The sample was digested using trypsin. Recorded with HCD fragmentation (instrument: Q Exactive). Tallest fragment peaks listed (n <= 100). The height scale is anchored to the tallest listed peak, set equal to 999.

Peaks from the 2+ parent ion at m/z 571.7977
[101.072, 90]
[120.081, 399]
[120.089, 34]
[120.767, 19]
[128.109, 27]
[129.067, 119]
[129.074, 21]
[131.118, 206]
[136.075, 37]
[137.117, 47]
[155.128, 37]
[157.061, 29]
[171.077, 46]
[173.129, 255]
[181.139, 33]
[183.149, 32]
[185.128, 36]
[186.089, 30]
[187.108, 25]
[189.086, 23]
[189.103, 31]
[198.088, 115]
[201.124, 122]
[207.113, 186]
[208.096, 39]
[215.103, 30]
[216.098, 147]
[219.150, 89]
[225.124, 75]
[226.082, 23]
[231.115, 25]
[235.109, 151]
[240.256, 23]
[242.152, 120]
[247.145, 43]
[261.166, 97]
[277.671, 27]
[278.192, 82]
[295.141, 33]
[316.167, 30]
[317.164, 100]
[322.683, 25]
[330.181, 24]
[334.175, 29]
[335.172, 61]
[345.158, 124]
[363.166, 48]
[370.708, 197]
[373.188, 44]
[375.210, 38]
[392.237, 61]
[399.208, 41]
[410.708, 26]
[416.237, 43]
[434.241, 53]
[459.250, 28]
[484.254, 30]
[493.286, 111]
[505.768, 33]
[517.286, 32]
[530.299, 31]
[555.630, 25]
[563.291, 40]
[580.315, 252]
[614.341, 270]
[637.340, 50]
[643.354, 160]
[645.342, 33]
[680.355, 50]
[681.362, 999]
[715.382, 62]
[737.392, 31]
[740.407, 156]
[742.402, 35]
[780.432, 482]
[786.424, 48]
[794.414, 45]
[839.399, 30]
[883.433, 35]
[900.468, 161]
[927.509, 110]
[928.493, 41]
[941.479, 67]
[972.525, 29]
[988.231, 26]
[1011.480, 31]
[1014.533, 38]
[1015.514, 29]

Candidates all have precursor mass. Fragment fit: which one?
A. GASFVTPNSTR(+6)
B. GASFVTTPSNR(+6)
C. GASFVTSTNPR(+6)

Select C (GASFVTSTNPR(+6)).

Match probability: 99%
Marked peaks: a2 (101.072) | F immonium (120.081) | b2 (129.067) | TS-H2O internal (171.077) | VT-CO internal (173.129) | y1 (181.139) | TS internal (189.086) | b3-H2O (198.088) | VT internal (201.124) | SF-CO internal (207.113) | b3 (216.098) | FV-CO internal (219.150) | SF internal (235.109) | FV internal (247.145) | y2-NH3 (261.166) | y2 (278.192) | SFV-H2O internal (316.167) | SFV internal (334.175) | a4 (335.172) | b4-H2O (345.158) | b4 (363.166) | y3-NH3 (375.210) | y3 (392.237) | y4 (493.286) | y5 (580.315) | y6 (681.362) | y7 (780.432) | y8 (927.509) | y9 (1014.533)